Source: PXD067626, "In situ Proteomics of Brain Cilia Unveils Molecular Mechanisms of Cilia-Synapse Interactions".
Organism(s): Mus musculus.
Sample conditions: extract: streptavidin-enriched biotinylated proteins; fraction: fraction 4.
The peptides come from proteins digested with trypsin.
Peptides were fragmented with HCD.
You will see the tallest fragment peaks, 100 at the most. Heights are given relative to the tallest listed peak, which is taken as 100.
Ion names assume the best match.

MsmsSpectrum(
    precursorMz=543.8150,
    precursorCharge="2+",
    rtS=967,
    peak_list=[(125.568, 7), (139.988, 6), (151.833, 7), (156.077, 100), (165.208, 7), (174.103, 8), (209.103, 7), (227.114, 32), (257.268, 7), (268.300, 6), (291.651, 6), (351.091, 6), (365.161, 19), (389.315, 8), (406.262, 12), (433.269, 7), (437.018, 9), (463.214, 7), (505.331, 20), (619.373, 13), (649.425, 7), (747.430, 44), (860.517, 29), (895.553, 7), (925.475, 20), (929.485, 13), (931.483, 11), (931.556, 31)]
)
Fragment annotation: y1 = 156.077; y2 = 227.114; y5^2 = 291.651; b1 = 406.262; b2 = 505.331; b3 = 619.373; b4 = 747.430; b5 = 860.517; b6 = 931.556; y2-H2O = 209.103
Top hit: (+304.21)-TVNQLAH
Reliability: 99%
Modified residues: a TMTpro tag on the N-terminus
Molecular formula: C41[13C]7H80N12[15N]2O14
Calculated mass: 1085.6154 Da
Explained intensity: 64%
Cleavage: one end was not made by the enzyme